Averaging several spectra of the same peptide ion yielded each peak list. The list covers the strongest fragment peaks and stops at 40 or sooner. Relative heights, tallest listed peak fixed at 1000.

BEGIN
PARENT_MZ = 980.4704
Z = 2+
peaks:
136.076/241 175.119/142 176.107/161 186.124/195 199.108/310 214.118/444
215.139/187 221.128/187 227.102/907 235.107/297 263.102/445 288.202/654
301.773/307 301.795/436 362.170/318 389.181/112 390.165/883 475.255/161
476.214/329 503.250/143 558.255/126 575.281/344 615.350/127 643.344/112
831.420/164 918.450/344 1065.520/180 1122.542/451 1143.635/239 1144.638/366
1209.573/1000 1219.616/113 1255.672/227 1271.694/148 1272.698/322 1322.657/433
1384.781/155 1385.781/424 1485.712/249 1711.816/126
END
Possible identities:
#1 FTPEYISGFSGLEEDIR, very strong
Modified residues: none
Molecular formula: C89H130N20O30
Bond coverage: 10 of 16
Annotation:
Y immonium: 136.076
y1: 175.119
a2: 221.128
y2: 288.202
int(PEY): 390.165
int(PEYI): 503.250
y7: 831.420
y8: 918.450
y9: 1065.520
y10: 1122.542
y11: 1209.573
y12: 1322.657
y13: 1485.712
y15: 1711.816

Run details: The biological material was derived from Escherichia coli. Dissociation method: HCD.